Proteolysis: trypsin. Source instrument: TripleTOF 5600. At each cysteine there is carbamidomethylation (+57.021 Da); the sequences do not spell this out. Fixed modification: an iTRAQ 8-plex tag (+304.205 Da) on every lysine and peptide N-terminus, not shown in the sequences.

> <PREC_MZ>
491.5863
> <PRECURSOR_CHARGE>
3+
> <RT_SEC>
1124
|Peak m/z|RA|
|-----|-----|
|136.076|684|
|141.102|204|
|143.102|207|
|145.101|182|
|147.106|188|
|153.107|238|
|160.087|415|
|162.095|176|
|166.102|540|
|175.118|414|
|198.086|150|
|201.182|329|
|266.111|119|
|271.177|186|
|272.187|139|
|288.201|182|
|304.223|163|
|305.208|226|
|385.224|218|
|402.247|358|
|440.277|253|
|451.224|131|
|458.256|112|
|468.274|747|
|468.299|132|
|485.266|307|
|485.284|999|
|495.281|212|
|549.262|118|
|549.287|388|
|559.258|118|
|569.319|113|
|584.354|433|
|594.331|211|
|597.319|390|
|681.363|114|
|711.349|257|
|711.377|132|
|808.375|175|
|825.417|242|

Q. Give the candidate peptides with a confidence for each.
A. YENNVM[Oxidation]NIR
Probability: 99%

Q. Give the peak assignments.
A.
Imm-Y 136.076
y1 175.118
y2-17 271.177
y2 288.201
y3-17 385.224
y3 402.247
a1 440.277
b1 468.274
y4-64 485.284
y4 549.287
a2 569.319
y5-64 584.354
b2 597.319
b3 711.349
b4-17 808.375
b4 825.417

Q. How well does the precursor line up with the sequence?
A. The calculated m/z comes out at 491.5871, for an error of -1.7 ppm.

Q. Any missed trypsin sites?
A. It has none.